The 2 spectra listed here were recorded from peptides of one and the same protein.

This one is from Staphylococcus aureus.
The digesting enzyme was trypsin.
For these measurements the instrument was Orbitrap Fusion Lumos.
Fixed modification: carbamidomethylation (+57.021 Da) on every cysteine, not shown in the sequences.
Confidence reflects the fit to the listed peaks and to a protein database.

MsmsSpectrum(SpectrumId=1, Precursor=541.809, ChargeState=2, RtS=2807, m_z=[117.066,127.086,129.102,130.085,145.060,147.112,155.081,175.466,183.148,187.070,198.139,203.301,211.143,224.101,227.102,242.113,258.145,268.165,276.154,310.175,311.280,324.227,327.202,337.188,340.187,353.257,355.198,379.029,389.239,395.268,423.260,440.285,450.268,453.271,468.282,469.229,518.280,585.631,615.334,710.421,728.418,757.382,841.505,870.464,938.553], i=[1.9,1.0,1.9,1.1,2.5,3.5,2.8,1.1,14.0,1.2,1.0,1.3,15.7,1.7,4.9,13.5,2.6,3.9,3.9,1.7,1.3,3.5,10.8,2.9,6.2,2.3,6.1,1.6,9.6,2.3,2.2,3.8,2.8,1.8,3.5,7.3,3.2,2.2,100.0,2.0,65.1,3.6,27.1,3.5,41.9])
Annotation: y1 +K 147.112 | y2 +E 276.154 | y3 +I 389.239 | y4 +E 518.280 | y5 +P 615.334 | y6 +L 728.418 | y7 +L 841.505 | y8 +P 938.553 | b2 +SG 145.060 | b3 +P 242.113 | b4 +L 355.198 | b5 +L 468.282 | y1-18 129.102 | y1-17 130.085 | y2-18 258.145 | b3-18 224.101 | b4-18 337.188 | b5-18 450.268 | a2 117.066 | a4 327.202 | a5 440.285 | int. GP-28 127.086 | int. GP 155.081 | int. PL-28 183.148 | int. PL 211.143 | int. PE 227.102 | int. GPL 268.165 | int. PLL 324.227 | int. LPE 340.187 | int. LLPE 453.271 | int. PEIE 469.229
Peptide: SGPLLPEIEK
Estimated probability: 99%

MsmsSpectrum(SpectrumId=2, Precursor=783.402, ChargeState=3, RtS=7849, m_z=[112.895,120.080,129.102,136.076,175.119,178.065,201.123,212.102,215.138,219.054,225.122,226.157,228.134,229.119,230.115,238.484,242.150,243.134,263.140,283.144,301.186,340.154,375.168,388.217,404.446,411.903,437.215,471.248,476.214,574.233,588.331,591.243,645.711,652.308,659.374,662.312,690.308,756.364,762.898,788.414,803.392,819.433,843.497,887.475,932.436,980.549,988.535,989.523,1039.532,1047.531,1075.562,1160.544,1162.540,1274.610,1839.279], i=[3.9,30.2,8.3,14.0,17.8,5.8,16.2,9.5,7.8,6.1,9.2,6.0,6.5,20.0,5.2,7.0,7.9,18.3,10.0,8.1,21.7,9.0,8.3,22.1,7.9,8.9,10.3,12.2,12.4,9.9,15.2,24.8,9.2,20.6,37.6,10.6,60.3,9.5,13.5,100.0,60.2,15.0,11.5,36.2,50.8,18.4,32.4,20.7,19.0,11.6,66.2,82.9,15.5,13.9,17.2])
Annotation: y3 +GPK 301.186 | y4 +S 388.217 | y6 +SL 588.331 | y7 +A 659.374 | y8 +E 788.414 | y9 +V 887.475 | y10 +T 988.535 | y11 +S 1075.562 | b2 +PN 212.102 | b3 +Y 375.168 | b4 +T 476.214 | b5 +D 591.243 | b6 +V 690.308 | b7 +I 803.392 | b8 +E 932.436 | b10 +LD 1160.544 | y1-18 129.102 | y5-18^2 242.150 | a6 662.312 | int. LS 201.123 | int. IE-28 215.138 | int. IE-18 225.122 | int. LD 229.119 | int. IE 243.134 | imm(Y) 136.076
Peptide: PNYTDVIELDLSTVEASLSGPK
Estimated probability: 99%

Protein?
Aconitate hydratase A (acnA, P63433).

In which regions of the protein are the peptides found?
PNYTDVIELDLSTVEASLSGPK (358-379), SGPLLPEIEK (516-525).

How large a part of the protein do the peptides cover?
That is 32 of 901 residues, so 4%.